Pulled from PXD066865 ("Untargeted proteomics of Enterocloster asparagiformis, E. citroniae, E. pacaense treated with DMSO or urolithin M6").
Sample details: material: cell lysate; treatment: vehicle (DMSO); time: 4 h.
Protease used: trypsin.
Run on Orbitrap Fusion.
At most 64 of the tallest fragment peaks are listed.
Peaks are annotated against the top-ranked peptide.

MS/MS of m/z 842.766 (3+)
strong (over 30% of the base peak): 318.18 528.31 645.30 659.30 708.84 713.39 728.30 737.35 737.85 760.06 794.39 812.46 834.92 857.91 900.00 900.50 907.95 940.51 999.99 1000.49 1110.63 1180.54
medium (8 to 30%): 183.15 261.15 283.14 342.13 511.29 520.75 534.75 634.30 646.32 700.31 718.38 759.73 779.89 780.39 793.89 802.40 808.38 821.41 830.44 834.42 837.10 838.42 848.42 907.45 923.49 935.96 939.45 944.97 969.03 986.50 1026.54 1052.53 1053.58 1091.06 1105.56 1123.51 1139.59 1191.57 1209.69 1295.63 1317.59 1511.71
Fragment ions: 261.15 [y2]; 318.18 [y3]; 528.31 [y5]; 713.39 [y7]; 812.46 [y8]; 940.51 [y9]; 1110.63 [y11]; 1209.69 [y12]; 900.00 [y18^2]; 728.30 [b7]; 1123.51 [b11]; 1180.54 [b12]; 1317.59 [b13]; 659.30 [b13^2]; 708.84 [b14^2]; 737.35 [b15^2]; 793.89 [b16^2]; 857.91 [b17^2]; 907.45 [b18^2]; 935.96 [b19^2]; 999.99 [b20^2]; 511.29 [y5-17]; 923.49 [y9-17]; 700.31 [a7]; 837.10 [precursor-17^3]; 283.14 [int(GQP)]; 737.85 [b15^2 iso1]; 794.39 [b16^2 iso1]; 900.50 [y18^2 iso1]; 907.95 [b18^2 iso1]; 1000.49 [b20^2 iso1]
Peptide call: GGIPEDHPLNAGHVGIQVGQPIGNK with a sodium ion in place of a proton (+21.982 Da); the site is not settled
Match confidence: fairly confident, 90%
Not ruled out: none
Protein's organism: Enterocloster citroniae | Observed mass: 2525.276 Da